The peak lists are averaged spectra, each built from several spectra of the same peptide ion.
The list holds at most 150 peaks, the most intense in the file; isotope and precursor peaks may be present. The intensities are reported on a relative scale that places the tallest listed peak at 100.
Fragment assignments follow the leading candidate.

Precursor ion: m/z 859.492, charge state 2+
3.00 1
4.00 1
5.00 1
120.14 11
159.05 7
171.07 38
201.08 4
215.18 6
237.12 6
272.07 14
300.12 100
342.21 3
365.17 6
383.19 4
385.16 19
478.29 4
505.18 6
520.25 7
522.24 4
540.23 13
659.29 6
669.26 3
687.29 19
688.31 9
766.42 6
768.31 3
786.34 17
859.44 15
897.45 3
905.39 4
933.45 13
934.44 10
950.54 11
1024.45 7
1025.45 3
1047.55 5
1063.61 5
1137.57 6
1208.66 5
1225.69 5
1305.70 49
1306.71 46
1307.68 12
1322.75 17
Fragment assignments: imm F (120.14) | b(2) (171.07) | a(3) (272.07) | b(3) (300.12) | a(4) (385.16) | y(4) (520.25) | y(6) (766.42) | y(8) (1024.45) | y(8) iso1 (1025.45) | y(9) (1137.57) | y(10) (1208.66) | y(11) (1305.70) | y(11) iso1 (1306.71)
Peptide candidates:
1) IGEIPAIEEFVFLKL 0.99
PTMs: none
Matched intensity: 59%
Bond coverage: 8 of 14
Order not fixed by the main ion series: I1-G2, F10-V11, F12-L15

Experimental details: The material is from Zea mays. Fragmentation mode: HCD. MS2 resolution: low (0.5 m/z tolerance).